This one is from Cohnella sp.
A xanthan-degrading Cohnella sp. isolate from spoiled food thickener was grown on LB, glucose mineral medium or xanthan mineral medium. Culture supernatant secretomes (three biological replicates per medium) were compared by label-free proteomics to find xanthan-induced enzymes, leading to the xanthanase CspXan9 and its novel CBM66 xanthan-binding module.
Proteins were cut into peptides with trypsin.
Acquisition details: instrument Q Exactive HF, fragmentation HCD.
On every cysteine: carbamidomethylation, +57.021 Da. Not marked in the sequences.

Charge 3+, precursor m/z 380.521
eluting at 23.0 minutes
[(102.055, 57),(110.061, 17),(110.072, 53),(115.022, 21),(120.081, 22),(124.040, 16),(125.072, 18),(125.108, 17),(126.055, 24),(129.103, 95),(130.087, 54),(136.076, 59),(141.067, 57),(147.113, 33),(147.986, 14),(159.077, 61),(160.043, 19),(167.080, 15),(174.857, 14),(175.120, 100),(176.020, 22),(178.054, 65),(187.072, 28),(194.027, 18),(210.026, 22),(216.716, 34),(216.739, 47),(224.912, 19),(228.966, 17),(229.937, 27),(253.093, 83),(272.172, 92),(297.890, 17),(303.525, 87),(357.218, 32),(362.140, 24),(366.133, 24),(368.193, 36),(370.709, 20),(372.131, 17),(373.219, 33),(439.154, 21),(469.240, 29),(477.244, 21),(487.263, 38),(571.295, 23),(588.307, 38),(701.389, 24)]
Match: GEDHITNTPR
Estimated confidence: 99%
Modifications: none
Calculated monoisotopic mass: 1138.5367 Da
Matched intensity: 33%
Observed mass: 1138.541 Da
Residues the ladder does not order: G1-E2, D3-H4
Peak identities:
102.055 E immonium
110.072 H immonium
159.077 a2
175.120 y1
187.072 b2
272.172 y2
373.219 y3
439.154 b4
477.244 y8^2+
487.263 y4
588.307 y5
701.389 y6